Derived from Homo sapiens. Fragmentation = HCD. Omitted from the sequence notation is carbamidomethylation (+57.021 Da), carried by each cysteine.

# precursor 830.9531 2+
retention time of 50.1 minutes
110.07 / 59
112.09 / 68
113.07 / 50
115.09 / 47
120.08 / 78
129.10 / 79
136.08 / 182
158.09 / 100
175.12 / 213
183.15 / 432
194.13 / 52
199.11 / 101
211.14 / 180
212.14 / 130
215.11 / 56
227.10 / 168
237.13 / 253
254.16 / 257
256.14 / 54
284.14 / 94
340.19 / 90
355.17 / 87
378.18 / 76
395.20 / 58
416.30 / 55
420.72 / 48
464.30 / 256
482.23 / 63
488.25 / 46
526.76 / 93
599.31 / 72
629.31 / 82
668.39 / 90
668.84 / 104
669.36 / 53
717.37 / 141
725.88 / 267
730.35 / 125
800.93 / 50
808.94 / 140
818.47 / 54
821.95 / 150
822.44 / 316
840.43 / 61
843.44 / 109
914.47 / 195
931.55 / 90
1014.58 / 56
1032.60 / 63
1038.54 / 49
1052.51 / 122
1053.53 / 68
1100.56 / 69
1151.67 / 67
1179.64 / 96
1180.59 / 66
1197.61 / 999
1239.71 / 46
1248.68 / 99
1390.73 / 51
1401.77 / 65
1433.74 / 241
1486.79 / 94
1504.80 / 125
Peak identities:
175.12,y1 +R
395.20,y3 +YG
482.23,y4 +S
629.31,y5 +F
730.35,y6 +T
843.44,y7 +L
914.47,y8 +A
1100.56,y9 +W
1197.61,y10 +P
599.31,y10(2+)
725.88,y12(2+) +PR
211.14,b2 +PL
464.30,b4 +PR
818.47,b7 +PWA
931.55,b8 +L
1032.60,b9 +T
1486.79,b13
158.09,y1-17
215.11,y2-17
378.18,y3-17
668.84,y11-17(2+)
1433.74,y12-17
717.37,y12-17(2+)
1014.58,b9-18
1248.68,b11-18
183.15,a2
821.95,p-18(2+)
822.44,p-17(2+)
254.16,int. PR
256.14,int. PW-28
284.14,int. PW
355.17,int. PWA
112.09,imm. R-17
120.08,imm. F
136.08,imm. Y
Candidates:
* PLPRPWALTFSYGR (prob. 0.99)
Mods: none
Elemental formula: C80H117N21O18
Monoisotopic mass: 1659.8885 Da
Precursor mass error: +1.9 ppm
Share of listed intensity explained: 70%
Bonds covered: 10 of 13
Protein: Fructose-bisphosphate aldolase C (ALDOC, P09972)
Protein positions: 291-304
Organism: Homo sapiens
Neutral mass: 1659.892 Da
Stretches of unproven order: P1-L2, P3-R4, Y12-G13